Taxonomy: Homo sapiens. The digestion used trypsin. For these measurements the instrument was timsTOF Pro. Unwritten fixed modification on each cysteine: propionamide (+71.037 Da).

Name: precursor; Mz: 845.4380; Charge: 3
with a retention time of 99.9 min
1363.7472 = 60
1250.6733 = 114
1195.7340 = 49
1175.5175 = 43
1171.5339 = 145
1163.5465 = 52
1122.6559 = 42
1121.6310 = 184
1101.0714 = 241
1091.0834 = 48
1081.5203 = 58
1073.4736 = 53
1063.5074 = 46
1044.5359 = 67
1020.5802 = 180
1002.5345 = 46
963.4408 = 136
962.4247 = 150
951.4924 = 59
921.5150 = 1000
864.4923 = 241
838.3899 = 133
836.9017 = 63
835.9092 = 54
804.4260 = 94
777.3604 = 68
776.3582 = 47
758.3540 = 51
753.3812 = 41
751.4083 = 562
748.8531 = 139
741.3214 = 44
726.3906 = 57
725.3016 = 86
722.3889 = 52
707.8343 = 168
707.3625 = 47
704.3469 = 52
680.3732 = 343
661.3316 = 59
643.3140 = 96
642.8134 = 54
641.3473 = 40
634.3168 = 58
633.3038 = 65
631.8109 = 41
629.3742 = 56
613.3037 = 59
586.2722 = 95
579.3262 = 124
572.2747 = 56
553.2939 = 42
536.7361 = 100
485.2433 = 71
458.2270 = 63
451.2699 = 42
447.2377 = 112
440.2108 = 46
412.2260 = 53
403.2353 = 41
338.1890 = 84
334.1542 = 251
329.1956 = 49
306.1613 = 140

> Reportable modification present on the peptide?
No.

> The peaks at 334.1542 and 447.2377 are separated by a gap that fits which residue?
The spacing of 113.0835 matches leucine or isoleucine (L/I), whose residue mass is 113.0841.

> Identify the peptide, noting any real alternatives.
FWLADCHQVLETVGLATQLYR (0.99)

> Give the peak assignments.
y3 at 451.27, y4 at 579.33, y5 at 680.37, y6 at 751.41, y7 at 864.49, y8 at 921.52, y9 at 1020.58, y10 at 1121.63, y11 at 1250.67, y12 at 1363.75, y16^2+ at 951.49, y18^2+ at 1044.54, y19^2+ at 1101.07, b2 at 334.15, b3 at 447.24, b5 at 633.30, b8^2+ at 536.74, b9 at 1171.53, b9^2+ at 586.27, b10^2+ at 642.81, b14^2+ at 835.91, b12-H2O^2+ at 748.85, a2 at 306.16

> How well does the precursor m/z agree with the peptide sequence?
Compared with the calculated m/z (845.4335), the error amounts to +5.3 ppm.